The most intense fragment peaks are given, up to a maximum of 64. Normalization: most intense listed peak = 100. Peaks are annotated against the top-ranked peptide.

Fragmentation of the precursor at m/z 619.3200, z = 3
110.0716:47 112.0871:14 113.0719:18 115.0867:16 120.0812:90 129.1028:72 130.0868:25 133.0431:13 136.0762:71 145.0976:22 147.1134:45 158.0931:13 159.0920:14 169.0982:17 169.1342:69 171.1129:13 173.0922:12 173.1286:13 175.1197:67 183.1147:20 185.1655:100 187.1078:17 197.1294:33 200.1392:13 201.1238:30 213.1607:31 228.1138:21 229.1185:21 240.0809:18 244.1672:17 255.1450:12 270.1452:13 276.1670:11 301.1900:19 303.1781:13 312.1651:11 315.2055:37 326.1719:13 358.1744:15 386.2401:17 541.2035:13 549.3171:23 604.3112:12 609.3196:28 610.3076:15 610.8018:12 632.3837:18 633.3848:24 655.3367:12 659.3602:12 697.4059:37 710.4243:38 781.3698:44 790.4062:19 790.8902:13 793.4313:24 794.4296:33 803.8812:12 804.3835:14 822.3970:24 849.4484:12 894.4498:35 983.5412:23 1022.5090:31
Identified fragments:
y1 175.1197
y2 276.1670
y4 609.3196
y6 781.3698
y7 894.4498
y8 1022.5090
y9^2 604.3112
y13^2 822.3970
b2 213.1607
b13^2 790.8902
y1-NH3 158.0931
a2 185.1655
immonium R-NH3 112.0871
immonium F 120.0812
immonium W 159.0920
First choice: LVTSM(+15.99)TK(+57.02)QLGDFWTR 0.90
Chemical formula: C82H130N22O25S | Monoisotopic mass: 1854.9298 Da | Error: +4.5 ppm | Share of listed intensity explained: 32% | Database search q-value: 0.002 | Precursor neutral mass: 1854.938 Da | Residues whose order the peaks leave open: L1-V2, T3-T6, G10-D11, F12-W13

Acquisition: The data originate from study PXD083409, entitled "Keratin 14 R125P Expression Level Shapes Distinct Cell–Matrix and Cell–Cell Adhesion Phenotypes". The sample was obtained from Homo sapiens. The proteins were cleaved with trypsin. Instrument for these spectra: Q Exactive HF.